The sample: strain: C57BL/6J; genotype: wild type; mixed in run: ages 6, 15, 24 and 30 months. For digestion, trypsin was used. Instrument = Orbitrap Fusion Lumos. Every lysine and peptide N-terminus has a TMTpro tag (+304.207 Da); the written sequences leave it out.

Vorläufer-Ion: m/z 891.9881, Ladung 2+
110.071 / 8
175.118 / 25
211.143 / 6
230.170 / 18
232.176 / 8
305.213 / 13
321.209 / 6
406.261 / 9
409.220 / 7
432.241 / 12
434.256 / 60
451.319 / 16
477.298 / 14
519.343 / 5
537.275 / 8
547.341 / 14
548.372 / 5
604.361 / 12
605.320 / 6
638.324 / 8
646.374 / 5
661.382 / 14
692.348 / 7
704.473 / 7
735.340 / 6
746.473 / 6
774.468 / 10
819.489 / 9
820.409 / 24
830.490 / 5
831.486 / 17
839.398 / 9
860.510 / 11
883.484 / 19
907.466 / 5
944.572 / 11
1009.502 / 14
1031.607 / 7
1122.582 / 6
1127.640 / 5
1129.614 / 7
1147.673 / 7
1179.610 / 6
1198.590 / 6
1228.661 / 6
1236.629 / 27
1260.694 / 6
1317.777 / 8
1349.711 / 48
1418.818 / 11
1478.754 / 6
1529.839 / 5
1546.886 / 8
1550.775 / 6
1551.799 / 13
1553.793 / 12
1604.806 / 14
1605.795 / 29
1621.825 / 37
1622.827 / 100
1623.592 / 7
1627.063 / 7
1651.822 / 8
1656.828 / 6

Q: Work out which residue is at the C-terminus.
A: Arginine [R].

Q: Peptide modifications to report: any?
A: No reportable modification.

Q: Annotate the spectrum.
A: 175.118 y_1, 305.213 whole tag, 406.261 a_1, 409.220 y_3, 434.256 b_1, 519.343 a_2, 537.275 y_4, 547.341 b_2, 604.361 b_3, 638.324 y_5, 661.382 b_4, 735.340 y_6-NH3, 746.473 a_5, 774.468 b_5, 831.486 b_6, 839.398 y_7, 944.572 b_7, 1009.502 y_9, 1031.607 b_8, 1122.582 y_10, 1127.640 b_9-H2O, 1179.610 y_11, 1236.629 y_12, 1349.711 y_13

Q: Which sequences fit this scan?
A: {"ELGGLGLSNTQYAR": "high, 99%"}

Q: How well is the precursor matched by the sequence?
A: Taking 891.9871 as the calculated m/z, the error equals +1.1 ppm.

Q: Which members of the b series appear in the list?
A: b1, b2, b3, b4, b5, b6, b7 and b8.

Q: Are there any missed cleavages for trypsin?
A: Missed cleavages: none.

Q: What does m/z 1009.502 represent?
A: m/z 1009.502 corresponds to y_9, i.e. the last 9 residues (GLSNTQYAR), charge 1+.